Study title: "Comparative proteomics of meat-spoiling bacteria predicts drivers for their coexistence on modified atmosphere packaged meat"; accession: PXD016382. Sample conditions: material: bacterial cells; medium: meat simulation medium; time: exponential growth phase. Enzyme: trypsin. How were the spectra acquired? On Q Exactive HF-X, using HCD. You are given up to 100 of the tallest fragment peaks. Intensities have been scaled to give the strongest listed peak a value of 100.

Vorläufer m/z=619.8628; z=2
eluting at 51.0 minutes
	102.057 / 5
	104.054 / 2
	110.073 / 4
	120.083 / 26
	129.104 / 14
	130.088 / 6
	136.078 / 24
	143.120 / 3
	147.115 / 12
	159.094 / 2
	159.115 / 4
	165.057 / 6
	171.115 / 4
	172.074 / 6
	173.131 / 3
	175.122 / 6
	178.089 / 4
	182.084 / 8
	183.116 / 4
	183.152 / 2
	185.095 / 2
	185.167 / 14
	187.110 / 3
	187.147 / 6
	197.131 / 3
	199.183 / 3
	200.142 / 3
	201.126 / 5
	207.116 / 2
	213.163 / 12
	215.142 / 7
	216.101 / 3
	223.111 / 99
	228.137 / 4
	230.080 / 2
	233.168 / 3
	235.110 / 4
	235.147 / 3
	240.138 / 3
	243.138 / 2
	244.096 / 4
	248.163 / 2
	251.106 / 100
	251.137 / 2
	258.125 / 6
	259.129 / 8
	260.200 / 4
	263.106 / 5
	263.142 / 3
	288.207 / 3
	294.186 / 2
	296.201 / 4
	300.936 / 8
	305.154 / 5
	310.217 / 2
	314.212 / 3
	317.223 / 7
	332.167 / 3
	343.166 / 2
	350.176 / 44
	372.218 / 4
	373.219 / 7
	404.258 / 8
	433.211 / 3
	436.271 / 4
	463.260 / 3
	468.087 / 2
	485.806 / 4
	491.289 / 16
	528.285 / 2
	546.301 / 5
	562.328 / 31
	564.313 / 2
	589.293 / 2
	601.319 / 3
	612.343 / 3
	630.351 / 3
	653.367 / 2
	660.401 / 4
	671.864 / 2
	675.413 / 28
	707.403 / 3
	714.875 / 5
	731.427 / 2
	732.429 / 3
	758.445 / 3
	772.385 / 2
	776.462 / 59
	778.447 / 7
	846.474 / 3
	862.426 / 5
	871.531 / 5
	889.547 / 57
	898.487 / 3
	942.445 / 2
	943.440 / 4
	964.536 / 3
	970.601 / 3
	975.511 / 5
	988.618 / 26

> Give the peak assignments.
y1 147.115
y2 260.200
y3 317.223
y4 404.258
y5 491.289
y6 562.328
y7 675.413
y8 776.462
y9 889.547
y10 988.618
b2 251.106
b3 350.176
b4 463.260
b5 564.313
y1-H2O 129.104
y1-NH3 130.088
y8-H2O 758.445
y9-H2O 871.531
y9-H2O 2+ 436.271
y10-H2O 970.601
y10-H2O 2+ 485.806
b3-H2O 332.167
b5-H2O 546.301
a2 223.111
internal GL-CO 143.120
internal GL 171.115
internal VL-CO 185.167
internal LT-CO 187.147
internal LT-H2O 197.131
internal VL 213.163
internal LT 215.142
internal YV-CO 235.147
internal YV 263.142
internal VLT-H2O 296.201
internal VLT 314.212
immonium Y 136.078

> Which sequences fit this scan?
SYVLTIASSGLK (prob. 99%)

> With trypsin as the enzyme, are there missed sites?
Count: 0.

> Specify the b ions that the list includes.
b2, b3, b4 and b5.

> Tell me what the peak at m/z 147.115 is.
m/z 147.115 represents y1, namely the last residue (K), charge 1+.